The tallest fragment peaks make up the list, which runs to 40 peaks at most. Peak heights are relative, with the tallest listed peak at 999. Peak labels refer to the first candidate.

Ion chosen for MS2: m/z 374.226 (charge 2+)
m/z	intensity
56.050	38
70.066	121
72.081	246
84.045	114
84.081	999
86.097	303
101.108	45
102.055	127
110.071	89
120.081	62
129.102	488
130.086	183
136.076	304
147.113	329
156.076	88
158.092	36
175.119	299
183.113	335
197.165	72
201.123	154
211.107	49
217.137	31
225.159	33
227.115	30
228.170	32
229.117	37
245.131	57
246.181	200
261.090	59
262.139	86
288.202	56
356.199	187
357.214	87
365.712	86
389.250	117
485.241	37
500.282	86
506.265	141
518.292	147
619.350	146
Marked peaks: [(147.113, "y1"), (246.181, "y2"), (129.102, "y1-H2O"), (130.086, "y1-NH3"), (228.170, "y2-H2O"), (365.712, "prec-NH3²⁺"), (72.081, "imm. V"), (84.081, "imm. K-NH3"), (86.097, "imm. L/I"), (101.108, "imm. K")]
Proposed sequence: ILAGM(ox)VK
Confidence in the match: low, 45%
Could also be: SIPFGVK (very low, 15%)
Precursor neutral mass: 746.437 Da

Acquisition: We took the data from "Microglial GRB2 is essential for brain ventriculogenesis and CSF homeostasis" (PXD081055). Derived from Mus musculus. Sample conditions: material: whole brain; genotype: wild type (Grb2 fl/fl control). Digestion enzyme: trypsin. Acquired on Q Exactive Plus with HCD.